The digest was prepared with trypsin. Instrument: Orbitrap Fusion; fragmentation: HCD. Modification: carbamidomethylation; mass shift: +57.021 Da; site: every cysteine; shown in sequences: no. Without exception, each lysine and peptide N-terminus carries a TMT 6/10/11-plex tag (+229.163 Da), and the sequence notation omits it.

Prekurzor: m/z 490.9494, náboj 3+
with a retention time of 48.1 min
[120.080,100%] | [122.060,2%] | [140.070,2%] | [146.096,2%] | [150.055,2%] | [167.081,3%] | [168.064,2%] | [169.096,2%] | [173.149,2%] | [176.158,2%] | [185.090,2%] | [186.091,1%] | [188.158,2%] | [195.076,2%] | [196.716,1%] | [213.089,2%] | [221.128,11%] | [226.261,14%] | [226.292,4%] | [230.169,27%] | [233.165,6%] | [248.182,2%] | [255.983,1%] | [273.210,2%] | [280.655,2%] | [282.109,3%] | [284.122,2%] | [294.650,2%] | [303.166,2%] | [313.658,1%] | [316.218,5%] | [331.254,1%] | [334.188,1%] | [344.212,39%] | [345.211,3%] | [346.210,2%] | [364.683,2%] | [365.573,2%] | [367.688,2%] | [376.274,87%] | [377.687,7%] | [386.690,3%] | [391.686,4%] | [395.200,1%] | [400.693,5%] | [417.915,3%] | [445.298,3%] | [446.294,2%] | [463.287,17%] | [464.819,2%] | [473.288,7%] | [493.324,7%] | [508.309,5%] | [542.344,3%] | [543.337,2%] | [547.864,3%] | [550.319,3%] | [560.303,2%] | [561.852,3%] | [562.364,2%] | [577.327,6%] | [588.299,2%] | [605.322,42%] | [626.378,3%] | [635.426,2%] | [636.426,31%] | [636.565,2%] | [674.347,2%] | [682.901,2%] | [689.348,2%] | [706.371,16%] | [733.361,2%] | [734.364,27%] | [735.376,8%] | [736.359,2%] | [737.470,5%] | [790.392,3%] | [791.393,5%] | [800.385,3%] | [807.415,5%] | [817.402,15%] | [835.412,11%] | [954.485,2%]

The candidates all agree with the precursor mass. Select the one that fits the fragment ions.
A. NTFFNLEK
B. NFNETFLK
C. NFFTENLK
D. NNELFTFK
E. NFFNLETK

Answer: B

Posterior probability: 99%
Fragment ions: imm(F) 120.080; y(1) 376.274; b(3) 605.322; b(1) 344.212; y(3) 636.426; tag ion 230.169; b(4) 734.364; a(2) 463.287; a(4) 706.371; b(5)-H2O 817.402; b(5) 835.412; a(3) 577.327; y(4) 737.470; a(5) 807.415; a(1) 316.218; b(3)-NH3 588.299